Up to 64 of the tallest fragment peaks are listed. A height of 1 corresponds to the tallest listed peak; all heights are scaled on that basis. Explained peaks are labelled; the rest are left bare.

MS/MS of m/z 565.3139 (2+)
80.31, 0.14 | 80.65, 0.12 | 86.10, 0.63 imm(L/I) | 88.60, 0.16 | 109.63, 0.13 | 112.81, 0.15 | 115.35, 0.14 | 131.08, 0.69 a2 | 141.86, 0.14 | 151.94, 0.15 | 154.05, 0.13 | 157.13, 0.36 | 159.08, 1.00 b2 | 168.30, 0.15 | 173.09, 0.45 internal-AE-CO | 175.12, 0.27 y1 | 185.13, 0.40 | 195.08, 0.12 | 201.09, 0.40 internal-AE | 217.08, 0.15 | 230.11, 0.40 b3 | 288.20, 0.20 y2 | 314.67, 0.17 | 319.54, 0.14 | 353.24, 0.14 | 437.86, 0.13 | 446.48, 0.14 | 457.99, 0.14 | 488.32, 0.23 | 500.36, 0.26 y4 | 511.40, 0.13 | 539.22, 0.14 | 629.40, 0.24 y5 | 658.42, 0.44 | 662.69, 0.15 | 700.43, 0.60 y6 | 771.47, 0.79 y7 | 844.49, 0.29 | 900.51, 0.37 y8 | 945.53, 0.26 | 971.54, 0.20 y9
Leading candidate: SAAEAAEVILR
P(correct): 99%
PTMs: none; Formula: C48H84N14O17; Theoretical neutral mass: 1128.6139 Da; Explained intensity: 57%; Bond coverage: 8 of 10; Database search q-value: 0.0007; From protein: T-complex protein 1 subunit beta (Cct2, P80314); Location: 506-516; Measured neutral mass: 1128.613 Da; Order not fixed by the main ion series: S1-A2, V8-I9

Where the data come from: Organism(s): Mus musculus. Conditions of this sample: material: testis; genotype: wild type; extract: PDCD5 immunoprecipitate. Proteolysis: trypsin. Which instrument? Q Exactive Plus. The software merged each recognised isotope cluster into one peak at charge 1.